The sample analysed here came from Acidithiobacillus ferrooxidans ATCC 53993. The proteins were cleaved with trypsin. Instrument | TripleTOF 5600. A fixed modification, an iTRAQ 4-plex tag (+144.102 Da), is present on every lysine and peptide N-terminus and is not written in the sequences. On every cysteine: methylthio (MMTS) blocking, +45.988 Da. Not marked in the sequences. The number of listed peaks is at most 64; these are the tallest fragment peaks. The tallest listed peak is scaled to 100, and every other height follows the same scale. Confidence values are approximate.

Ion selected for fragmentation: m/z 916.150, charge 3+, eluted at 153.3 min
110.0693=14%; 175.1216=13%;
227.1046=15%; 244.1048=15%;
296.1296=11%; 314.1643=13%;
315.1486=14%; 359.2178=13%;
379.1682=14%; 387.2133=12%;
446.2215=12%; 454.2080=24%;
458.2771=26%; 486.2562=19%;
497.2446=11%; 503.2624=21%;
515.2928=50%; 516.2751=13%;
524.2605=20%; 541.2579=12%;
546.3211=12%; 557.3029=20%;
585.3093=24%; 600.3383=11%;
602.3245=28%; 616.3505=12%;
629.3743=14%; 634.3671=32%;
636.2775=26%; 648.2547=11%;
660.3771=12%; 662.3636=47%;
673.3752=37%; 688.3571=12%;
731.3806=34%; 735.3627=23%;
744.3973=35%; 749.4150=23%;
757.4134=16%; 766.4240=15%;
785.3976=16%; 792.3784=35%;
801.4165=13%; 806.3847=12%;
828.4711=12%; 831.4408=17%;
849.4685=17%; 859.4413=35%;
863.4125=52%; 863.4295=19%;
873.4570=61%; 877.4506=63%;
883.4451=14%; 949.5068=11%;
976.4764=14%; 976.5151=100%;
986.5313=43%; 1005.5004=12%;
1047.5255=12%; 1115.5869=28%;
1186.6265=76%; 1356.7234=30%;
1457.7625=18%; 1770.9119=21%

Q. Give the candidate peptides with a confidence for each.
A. IEAGFSQVPESTGIAEIEAAVAQER 99%

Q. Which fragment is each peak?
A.
b8: 976.5151
y11: 1186.6265
b7: 877.4506
y8: 873.4570
b4: 515.2928
b5: 662.3636
y9: 986.5313
y6: 673.3752
b7-H2O: 859.4413
y7: 744.3973
b6-H2O: 731.3806
y13: 1356.7234
y10: 1115.5869
y5: 602.3245
b3: 458.2771
y5-NH3: 585.3093
b6: 749.4150
y4: 503.2624
y17: 1770.9119
y14: 1457.7625
a7: 849.4685
internal-PE: 227.1046
y1: 175.1216

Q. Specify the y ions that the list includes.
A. y1, y4, y5, y6, y7, y8, y9, y10, y11, y13, y14 and y17.